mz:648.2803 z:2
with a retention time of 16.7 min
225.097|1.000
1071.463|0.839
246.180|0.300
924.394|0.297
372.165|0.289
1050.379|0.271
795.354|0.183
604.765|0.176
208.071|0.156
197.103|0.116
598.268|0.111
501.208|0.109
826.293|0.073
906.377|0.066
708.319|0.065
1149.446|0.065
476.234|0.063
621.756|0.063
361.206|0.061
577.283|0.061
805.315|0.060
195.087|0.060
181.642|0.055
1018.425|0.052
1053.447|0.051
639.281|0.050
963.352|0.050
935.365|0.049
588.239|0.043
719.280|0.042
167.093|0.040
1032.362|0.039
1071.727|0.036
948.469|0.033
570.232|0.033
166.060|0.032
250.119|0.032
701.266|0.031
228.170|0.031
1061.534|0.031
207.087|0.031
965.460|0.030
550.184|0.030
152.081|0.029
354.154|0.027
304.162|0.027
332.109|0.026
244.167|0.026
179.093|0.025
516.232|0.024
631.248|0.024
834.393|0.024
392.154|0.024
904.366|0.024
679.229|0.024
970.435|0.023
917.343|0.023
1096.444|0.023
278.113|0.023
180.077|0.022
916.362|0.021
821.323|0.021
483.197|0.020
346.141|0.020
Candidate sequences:
1) SHFESMTDDVK 99%
Modified residues: none
Theoretical neutral mass: 1294.5500 Da
Cleavages seen: 10 of 10
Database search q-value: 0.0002
From protein: Rab GDP-dissociation inhibitor (GDI1, P39958)
Residues: 419-429
Species: Saccharomyces cerevisiae
Interpreted peaks:
- 246.180: y2
- 361.206: y3
- 476.234: y4
- 577.283: y5
- 708.319: y6
- 795.354: y7
- 924.394: y8
- 1071.463: y9
- 604.765: y10^2
- 225.097: b2
- 372.165: b3
- 501.208: b4
- 588.239: b5
- 719.280: b6
- 1050.379: b9
- 1149.446: b10
- 228.170: y2-H2O
- 906.377: y8-H2O
- 1053.447: y9-H2O
- 207.087: b2-H2O
- 354.154: b3-H2O
- 483.197: b4-H2O
- 570.232: b5-H2O
- 701.266: b6-H2O
- 917.343: b8-H2O
- 1032.362: b9-H2O
- 197.103: a2
- 639.281: parent-H2O^2
- 332.109: int TDD

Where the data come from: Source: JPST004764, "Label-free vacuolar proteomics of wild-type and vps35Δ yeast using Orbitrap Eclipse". Sampled organism(s): Saccharomyces cerevisiae. Digestion protease: trypsin. Recorded with HCD fragmentation (instrument: Orbitrap Eclipse).